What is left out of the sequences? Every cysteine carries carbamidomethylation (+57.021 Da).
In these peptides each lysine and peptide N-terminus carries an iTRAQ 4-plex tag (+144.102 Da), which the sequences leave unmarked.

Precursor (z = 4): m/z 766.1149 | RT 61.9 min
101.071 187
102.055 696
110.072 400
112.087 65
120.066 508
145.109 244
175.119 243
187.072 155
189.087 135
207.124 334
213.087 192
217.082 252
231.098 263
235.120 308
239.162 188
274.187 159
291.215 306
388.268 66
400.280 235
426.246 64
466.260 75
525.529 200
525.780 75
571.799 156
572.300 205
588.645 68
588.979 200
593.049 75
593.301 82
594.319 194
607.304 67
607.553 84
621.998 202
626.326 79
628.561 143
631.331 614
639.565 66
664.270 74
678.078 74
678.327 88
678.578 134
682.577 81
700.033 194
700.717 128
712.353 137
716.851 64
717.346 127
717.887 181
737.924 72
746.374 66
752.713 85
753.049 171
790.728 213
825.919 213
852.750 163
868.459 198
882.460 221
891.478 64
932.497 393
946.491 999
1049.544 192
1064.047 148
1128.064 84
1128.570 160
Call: VRPPQEEQEREQLQPHENGEGNSET (0.90)
Modified residues: only the fixed ones
Molecular formula: C122[13C]3H197N40[15N]O49
Calculated monoisotopic mass: 3060.4255 Da
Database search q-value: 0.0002
Protein's organism: Mus musculus
Neutral mass: 3060.430 Da
Residues whose order the peaks leave open: V1-R2, P3-E6, E7-Q12, P15-E17, N18-E24
Identified fragments: 946.491 (b14(2+)), 102.055 (y1-H2O), 631.331 (b14(3+)), 120.066 (y1), 110.072 (imm. H), 231.098 (y2-H2O), 145.109 (intact tag), 400.280 (b2), 882.460 (b13(2+)), 825.919 (b12(2+)), 101.071 (imm. Q), 1128.570 (b17(2+) iso1), 1128.064 (b17(2+)), 664.270 (internal PHENGE), 588.645 (b13(3+)), 112.087 (imm. R-NH3), 426.246 (b6(2+))

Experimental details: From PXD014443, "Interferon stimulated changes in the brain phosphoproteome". organism=Mus musculus. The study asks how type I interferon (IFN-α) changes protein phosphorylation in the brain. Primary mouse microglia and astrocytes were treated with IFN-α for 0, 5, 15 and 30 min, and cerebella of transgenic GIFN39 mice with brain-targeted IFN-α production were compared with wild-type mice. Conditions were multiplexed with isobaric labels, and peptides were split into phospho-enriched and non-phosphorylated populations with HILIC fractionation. Sample conditions: material: primary astrocytes; extract: singly phosphorylated peptides; fraction: 2. The digesting enzyme was trypsin. Spectra were acquired on Q Exactive.